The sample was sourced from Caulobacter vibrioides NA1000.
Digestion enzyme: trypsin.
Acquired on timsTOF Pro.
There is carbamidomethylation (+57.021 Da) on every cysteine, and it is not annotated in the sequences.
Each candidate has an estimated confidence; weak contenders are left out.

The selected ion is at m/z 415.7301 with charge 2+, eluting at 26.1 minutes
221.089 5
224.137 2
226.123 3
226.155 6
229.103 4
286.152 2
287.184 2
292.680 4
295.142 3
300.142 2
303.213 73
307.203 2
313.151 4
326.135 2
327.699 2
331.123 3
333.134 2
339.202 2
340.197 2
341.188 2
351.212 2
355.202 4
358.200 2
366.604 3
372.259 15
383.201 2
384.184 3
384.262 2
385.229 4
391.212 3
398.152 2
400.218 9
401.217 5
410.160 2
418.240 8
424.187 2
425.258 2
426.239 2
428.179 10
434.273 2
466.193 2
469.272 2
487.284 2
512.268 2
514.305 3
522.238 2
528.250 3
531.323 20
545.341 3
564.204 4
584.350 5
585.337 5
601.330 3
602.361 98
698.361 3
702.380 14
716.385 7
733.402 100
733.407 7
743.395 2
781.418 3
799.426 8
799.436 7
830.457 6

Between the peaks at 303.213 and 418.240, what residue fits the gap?
The spacing comes out at 115.027. That corresponds to aspartate (D), residue mass 115.027.

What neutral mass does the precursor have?
The value is 829.446 Da, the product of (m/z − 1.00728) and 2.

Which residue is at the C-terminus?
Arginine, symbol R.

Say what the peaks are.
y2 = 303.21, y3 = 418.24, y4 = 531.32, y5 = 602.36, y6 = 733.40, b2 = 229.10, b3 = 300.14, b5 = 528.25, y3-NH3 = 401.22, y4-NH3 = 514.31, y5-H2O = 584.35, y5-NH3 = 585.34, y5-H2O^2 = 292.68, y6-NH3 = 716.39, y6-H2O^2 = 358.20, parent = 830.46

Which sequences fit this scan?
PMALDKR
Posterior probability: 98%

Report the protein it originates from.
Small ribosomal subunit protein uS3 (rpsC, B8H4E0), residues 212 to 218.

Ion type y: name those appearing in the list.
y2, y3, y4, y5 and y6.

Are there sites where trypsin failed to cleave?
1, after K6.